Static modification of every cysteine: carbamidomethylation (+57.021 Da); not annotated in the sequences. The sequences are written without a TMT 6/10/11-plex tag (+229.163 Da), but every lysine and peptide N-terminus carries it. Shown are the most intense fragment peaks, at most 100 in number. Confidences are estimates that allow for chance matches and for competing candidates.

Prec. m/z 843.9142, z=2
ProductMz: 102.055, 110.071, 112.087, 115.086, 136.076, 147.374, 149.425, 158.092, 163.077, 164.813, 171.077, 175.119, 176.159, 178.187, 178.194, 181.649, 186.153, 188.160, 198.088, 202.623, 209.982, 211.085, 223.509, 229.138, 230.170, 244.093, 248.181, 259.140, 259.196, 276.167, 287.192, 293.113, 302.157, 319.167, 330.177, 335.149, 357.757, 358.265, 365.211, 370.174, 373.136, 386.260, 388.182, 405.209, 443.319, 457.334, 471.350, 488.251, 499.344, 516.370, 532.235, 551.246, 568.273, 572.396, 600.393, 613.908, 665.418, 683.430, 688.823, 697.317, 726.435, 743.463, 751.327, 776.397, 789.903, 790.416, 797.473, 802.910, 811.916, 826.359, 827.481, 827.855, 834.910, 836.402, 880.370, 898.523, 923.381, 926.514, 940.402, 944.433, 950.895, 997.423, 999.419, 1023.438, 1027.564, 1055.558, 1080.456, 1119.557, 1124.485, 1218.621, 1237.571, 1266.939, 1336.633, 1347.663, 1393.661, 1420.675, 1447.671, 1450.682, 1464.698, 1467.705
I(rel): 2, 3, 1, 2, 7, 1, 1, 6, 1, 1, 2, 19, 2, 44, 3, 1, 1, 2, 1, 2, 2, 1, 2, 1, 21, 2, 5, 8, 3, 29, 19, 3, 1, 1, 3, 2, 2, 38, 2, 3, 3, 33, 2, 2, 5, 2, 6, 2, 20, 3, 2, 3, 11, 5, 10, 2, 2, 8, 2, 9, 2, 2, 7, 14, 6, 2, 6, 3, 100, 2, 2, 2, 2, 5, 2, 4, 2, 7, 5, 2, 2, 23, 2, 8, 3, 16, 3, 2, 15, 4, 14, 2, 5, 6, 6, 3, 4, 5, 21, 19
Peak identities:
102.055 immonium E
112.087 immonium R-NH3
136.076 immonium Y
158.092 y1-NH3
175.119 y1
230.170 cleaved tag
259.140 y2-NH3
259.196 a1
276.167 y2
287.192 b1
358.265 a2
373.136 NEE internal
386.260 b2
388.182 y3-NH3
405.209 y3
471.350 a3
499.344 b3
551.246 y4-NH3
568.273 y4
572.396 a4
600.393 b4
683.430 b5-CH4SO
697.317 y5
797.473 b6-CH4SO
811.916 p-CH4SO^2+
826.359 y6
834.910 p-H2O^2+
923.381 y7-NH3
926.514 b7-CH4SO
940.402 y7
1023.438 y8-CH4SO
1055.558 b8-CH4SO
1119.557 b8
1124.485 y9-CH4SO
1218.621 b9-CH4SO
1237.571 y10-CH4SO
1336.633 y11-CH4SO
1347.663 b10-CH4SO
1393.661 b10-H2O
Leading candidate: GVITM(ox)NEEYETR
Conf.: 0.99
Close rivals: nothing close
Elemental formula: C68[13C]4H116N17[15N]O26S; Theoretical neutral mass: 1685.8133 Da; Share of listed intensity explained: 64%; From protein: Phosphatidylglycerophosphatase and protein-tyrosine phosphatase 1 (PTPMT1, Q8WUK0); Residues: 67-78; Measured neutral mass: 1685.814 Da

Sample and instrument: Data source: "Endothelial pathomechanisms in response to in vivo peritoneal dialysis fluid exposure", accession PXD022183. Species: Homo sapiens. The study examines how exposure to conventional glucose-based peritoneal dialysis fluid changes the proteome of peritoneal vascular endothelium. Omental arterioles were micro-dissected from biopsies of children on peritoneal dialysis and of age-matched controls with normal renal function, then compared by TMT multiplexed proteomics; a parallel in vitro endothelial cell model tested dialysis fluid with and without alanyl-glutamine. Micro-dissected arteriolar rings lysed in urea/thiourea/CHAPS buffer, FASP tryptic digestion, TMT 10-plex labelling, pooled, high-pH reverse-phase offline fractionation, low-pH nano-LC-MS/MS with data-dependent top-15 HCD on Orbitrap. Digestion of the proteins employed trypsin. Instrument used: Q Exactive. Fragmentation used: HCD.